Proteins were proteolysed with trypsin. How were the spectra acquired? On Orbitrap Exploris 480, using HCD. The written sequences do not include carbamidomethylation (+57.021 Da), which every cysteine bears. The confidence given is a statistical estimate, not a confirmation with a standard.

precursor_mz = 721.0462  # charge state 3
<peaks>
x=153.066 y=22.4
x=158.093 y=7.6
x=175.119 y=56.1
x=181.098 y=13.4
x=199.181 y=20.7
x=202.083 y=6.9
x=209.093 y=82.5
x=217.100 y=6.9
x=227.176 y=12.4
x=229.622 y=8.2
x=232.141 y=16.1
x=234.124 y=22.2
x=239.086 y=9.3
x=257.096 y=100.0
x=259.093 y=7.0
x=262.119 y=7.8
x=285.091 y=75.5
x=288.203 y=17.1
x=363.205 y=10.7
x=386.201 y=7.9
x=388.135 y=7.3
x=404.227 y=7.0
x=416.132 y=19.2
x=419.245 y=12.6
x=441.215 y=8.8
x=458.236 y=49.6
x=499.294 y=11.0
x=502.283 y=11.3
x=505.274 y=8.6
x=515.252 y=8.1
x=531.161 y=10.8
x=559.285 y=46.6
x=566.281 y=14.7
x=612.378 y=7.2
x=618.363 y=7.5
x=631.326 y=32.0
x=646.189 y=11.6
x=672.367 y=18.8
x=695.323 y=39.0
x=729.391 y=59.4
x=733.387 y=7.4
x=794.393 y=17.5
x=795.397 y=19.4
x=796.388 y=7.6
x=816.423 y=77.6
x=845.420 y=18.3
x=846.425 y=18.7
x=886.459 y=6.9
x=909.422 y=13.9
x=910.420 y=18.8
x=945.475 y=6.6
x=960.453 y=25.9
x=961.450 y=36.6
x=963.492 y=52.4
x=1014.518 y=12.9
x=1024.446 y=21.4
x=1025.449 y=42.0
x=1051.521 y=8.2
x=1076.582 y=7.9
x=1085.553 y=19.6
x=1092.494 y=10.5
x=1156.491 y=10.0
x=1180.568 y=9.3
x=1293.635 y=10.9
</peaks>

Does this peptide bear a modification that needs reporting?
Negative.

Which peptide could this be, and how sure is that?
LLNSAIESGEALFSGITPEGR
Conf.: 0.99

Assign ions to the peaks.
y(1)-NH3+ 158.09, y(1)+ 175.12, y(3)++ 181.10, a(2)+ 199.18, b(2)+ 227.18, y(4)++ 229.62, y(2)+ 232.14, y(4)-NH3+ 441.22, y(4)+ 458.24, b(5)+ 499.29, y(5)+ 559.29, b(6)+ 612.38, y(6)+ 672.37, y(7)+ 729.39, y(8)+ 816.42, y(9)-H2O+ 945.48, y(9)+ 963.49, b(10)+ 1014.52, y(10)+ 1076.58, b(11)+ 1085.55
Probably co-isolated: NFELNIHLEGNFDLTGATR (3+, m/z 721.03): b(2)+ 262.12, y(4)+ 404.23, y(5)+ 505.27, y(6)+ 618.36, y(7)+ 733.39, y(10)+ 1051.52, y(11)+ 1180.57